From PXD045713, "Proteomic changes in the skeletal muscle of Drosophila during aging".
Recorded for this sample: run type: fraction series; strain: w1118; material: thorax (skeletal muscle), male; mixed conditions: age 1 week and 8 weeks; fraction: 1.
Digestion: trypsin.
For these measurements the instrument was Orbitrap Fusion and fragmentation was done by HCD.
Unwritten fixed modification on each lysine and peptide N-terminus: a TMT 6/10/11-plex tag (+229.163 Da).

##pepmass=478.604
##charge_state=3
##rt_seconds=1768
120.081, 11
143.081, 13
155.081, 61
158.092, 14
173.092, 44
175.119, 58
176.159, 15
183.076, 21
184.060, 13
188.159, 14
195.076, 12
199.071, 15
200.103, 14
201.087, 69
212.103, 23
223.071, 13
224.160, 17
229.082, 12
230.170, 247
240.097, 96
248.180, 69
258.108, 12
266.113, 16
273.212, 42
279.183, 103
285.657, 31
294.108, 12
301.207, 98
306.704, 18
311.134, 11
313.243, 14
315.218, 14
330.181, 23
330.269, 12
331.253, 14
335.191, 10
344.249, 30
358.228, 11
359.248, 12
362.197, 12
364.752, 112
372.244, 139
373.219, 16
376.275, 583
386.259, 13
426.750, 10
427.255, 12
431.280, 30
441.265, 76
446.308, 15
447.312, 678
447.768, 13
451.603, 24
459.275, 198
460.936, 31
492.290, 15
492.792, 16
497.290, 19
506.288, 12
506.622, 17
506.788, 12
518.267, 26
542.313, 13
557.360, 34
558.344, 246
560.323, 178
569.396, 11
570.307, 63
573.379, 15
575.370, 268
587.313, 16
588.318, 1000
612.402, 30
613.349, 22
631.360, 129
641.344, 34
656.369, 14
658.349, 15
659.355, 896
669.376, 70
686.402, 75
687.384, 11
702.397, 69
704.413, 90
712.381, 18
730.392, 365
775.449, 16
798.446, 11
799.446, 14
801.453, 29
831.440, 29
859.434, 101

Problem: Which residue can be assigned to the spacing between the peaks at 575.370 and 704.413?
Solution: Gap of 129.043 observed, consistent with residue mass 129.043 for glutamate (E).

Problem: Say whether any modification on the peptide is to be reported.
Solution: None.

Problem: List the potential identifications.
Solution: AASEAAEQAK
Est. probability: 99%

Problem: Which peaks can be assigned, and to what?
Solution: int AA at 143.081, int EA-CO at 173.092, int EA-H2O at 183.076, int QA at 200.103, int EA at 201.087, y2^2 at 224.160, whole tag at 230.170, int EQ-H2O at 240.097, int EQ at 258.108, a1 at 273.212, b1 at 301.207, a2 at 344.249, y1-NH3 at 359.248, b2 at 372.244, y1 at 376.275, a3 at 431.280, b3-H2O at 441.265, y2 at 447.312, b3 at 459.275, y3-H2O at 557.360, y3-NH3 at 558.344, a4 at 560.323, b4-H2O at 570.307, y3 at 575.370, b4 at 588.318, a5 at 631.360, b5-H2O at 641.344, b5 at 659.355, y4-H2O at 686.402, y4-NH3 at 687.384, a6 at 702.397, y4 at 704.413, b6-H2O at 712.381, b6 at 730.392, y5 at 775.449, a7 at 831.440, b7 at 859.434